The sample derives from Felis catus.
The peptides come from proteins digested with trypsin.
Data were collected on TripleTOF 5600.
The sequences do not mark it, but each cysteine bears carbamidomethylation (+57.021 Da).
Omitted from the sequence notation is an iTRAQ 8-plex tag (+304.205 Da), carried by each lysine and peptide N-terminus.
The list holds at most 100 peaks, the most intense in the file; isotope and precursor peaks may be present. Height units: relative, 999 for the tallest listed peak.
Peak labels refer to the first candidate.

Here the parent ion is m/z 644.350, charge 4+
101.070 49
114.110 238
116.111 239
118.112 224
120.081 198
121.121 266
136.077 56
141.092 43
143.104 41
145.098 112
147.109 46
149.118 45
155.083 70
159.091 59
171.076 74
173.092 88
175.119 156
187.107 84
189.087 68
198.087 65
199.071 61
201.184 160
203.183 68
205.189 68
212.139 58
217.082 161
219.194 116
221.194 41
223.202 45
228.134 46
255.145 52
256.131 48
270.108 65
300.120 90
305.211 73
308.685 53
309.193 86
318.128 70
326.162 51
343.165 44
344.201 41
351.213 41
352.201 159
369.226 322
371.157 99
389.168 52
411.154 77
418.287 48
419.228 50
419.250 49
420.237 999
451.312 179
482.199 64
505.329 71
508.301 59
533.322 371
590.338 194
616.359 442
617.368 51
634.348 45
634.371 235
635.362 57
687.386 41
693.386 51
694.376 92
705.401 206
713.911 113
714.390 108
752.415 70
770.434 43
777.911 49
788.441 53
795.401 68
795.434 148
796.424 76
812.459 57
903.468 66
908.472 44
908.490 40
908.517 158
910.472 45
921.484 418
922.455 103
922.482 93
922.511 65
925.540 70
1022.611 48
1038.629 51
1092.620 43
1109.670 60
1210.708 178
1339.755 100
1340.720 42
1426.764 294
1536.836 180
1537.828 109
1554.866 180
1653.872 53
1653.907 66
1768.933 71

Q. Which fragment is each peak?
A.
| m/z | ion |
|---|---|
| 175.119 | y(1) +R |
| 369.226 | y(3) +PP |
| 812.459 | y(6) +TWR |
| 925.540 | y(7) +L |
| 1038.629 | y(8) +L |
| 1109.670 | y(9) +A |
| 1210.708 | y(10) +T |
| 1339.755 | y(11) +E |
| 1426.764 | y(12) +S |
| 1554.866 | y(13) +Q |
| 777.911 | y(13)^2+ |
| 1653.907 | y(14) +V |
| 1768.933 | y(15) +D |
| 420.237 | b(1) +D |
| 533.322 | b(2) +L |
| 634.371 | b(3) +T |
| 705.401 | b(4) +A |
| 921.484 | b(6) +TD |
| 255.145 | y(2)-NH3 |
| 351.213 | y(3)-H2O |
| 352.201 | y(3)-NH3 |
| 508.301 | y(4)-NH3 |
| 694.376 | y(5)-NH3 |
| 795.434 | y(6)-NH3 |
| 908.517 | y(7)-NH3 |
| 1092.620 | y(9)-NH3 |
| 1536.836 | y(13)-H2O |
| 616.359 | b(3)-H2O |
| 687.386 | b(4)-H2O |
| 788.441 | b(5)-H2O |
| 903.468 | b(6)-H2O |
| 505.329 | a(2) |
| 145.098 | int TA-CO |
| 155.083 | int TA-H2O |
| 173.092 | int TA |
| 189.087 | int TD-CO |
| 199.071 | int TD-H2O |
| 217.082 | int TD |
| 228.134 | int VQ |
| 300.120 | int SET-H2O |
| 318.128 | int SET |
| 389.168 | int TATD |
| 101.070 | immonium Q |
| 159.091 | immonium W |
| 305.211 | intact tag |
| 114.110 | reporter |
| 116.111 | reporter |
| 118.112 | reporter |
| 121.121 | reporter |
| 617.368 | b(3)-H2O 13C |
| 922.482 | b(6) 13C |
| 1537.828 | y(13)-H2O 13C |

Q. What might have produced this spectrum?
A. DLTATDVQSETALLTWRPPR
Confidence: 99%

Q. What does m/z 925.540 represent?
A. m/z: 925.540 | Ion: y(7) | Description: the last 7 residues (LTWRPPR), charge 1+